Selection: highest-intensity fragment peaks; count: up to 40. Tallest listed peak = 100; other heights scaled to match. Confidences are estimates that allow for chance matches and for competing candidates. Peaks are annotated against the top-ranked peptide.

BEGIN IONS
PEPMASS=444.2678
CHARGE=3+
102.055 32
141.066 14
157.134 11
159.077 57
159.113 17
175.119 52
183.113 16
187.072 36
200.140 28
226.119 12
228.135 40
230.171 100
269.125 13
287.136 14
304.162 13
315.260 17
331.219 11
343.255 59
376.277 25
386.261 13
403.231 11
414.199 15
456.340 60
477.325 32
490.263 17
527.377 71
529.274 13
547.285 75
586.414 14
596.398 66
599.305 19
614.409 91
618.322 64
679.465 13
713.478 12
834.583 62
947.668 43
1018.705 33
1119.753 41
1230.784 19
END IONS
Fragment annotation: immonium E at 102.06; internal-AS-H2O at 141.07; internal-AS at 159.08; y1 at 175.12; internal-VAG at 228.14; tag ion at 230.17; y2-NH3 at 287.14; y2 at 304.16; a1 at 315.26; b1 at 343.26; y3 at 403.23; b2 at 456.34; y4 at 490.26; b3 at 527.38; y5-H2O at 529.27; y5 at 547.29; a4 at 586.41; b4-H2O at 596.40; b4 at 614.41; y6 at 618.32; b5 at 713.48
Suggested sequence: [TMT6plex]-LIASVAGSVER
Match confidence: very high
Also possible: none in contention
Modifications: a TMT 6/10/11-plex tag on the N-terminus
Precursor error: -0.3 ppm
Explained intensity: 66%
Bond coverage: 10 of 10
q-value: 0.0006
Measured neutral mass: 1329.782 Da
Stretches of unproven order: none

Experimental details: This one is from Homo sapiens. The sample: strain: iPSC line with NKX2-1 GFP and SFTPC tdTomato reporters; material: iPSC-derived alveolar epithelial type 2 cells; genotype: doxycycline-inducible KRAS G12D in AAVS1; extract: whole proteome; tmt mix: doxycycline vs vehicle. Enzyme: trypsin. Run on Q Exactive HF-X. The software merged each recognised isotope cluster into one peak at charge 1.